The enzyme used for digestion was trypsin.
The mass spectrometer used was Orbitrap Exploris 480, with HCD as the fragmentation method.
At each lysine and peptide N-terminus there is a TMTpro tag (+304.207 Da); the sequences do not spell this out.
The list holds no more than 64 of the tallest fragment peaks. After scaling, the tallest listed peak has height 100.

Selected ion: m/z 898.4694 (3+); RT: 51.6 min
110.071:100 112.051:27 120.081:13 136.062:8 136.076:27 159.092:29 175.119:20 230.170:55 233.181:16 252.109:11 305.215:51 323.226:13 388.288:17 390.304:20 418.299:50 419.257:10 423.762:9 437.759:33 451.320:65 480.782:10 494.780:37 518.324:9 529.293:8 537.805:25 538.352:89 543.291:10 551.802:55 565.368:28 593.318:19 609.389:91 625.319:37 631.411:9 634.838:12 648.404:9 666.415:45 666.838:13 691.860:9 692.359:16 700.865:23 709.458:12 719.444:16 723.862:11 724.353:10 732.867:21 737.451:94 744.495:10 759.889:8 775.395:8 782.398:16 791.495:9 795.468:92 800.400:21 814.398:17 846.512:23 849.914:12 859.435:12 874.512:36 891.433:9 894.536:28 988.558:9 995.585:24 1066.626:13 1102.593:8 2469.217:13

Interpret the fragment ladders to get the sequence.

The neutral mass of the precursor (m/z 898.4694, 3+) is 2692.386 Da.

The y series goes from the C-terminus, and its starting value is water plus a proton (19.018):
y1 451.320: +432.302 = K(+304.21)
y2 538.352: +87.032 = S
y3 609.389: +71.037 = A
y4 795.468: +186.079 = W
y5 894.536: +99.068 = V
y6 995.585: +101.049 = T
y7 1066.626: +71.041 = A
Last y -> MH+ (whole peptide): 1626.77 = a gap of unknown composition

b ions, from the N-terminus, starting at a proton (1.007):
b1 418.299: +417.292 = L/I with the terminal +304.21
b2 565.368: +147.069 = F
b3 666.415: +101.047 = T
b4 737.451: +71.036 = A
b5 874.512: +137.061 = H
b6 988.558: +114.046 = N
b7 1102.593: +114.035 = N

Given the precursor mass, the b ion at 1102.593 and the y ion at 1066.626 break bonds that are 525.18 apart: a gap of unknown composition

The steps fix LFTAHNN(525.18 Da)ATVWASK, where a mass stands for residues that they leave open. L = Leu or Ile.

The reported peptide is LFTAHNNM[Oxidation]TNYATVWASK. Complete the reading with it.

Gap 525.18 -> M[Oxidation]TNY (525.189)
Calculated mass 2692.393 Da; observed 2692.386 Da.

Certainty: near certain
Annotation:
110.071  H immonium
737.451  b4
795.468  y4
609.389  y3
538.352  y2
451.320  y1
551.802  b7 2+
305.215  intact tag
418.299  b1
666.415  b3
494.780  b6 2+
625.319  b8 2+
874.512  b5
437.759  b5 2+
159.092  W immonium
565.368  b2
894.536  y5
136.076  Y immonium
995.585  y6
846.512  a5
732.867  b10 2+
390.304  a1
814.398  b11 2+
719.444  b4-H2O
666.838  b9-H2O 2+
120.081  F immonium
1066.626  y7
849.914  b12 2+
709.458  a4
723.862  b10-H2O 2+
252.109  int(HN)
724.353  b10-NH3 2+
543.291  b7-NH3 2+
648.404  b3-H2O
988.558  b6
891.433  b13-H2O 2+
1102.593  b7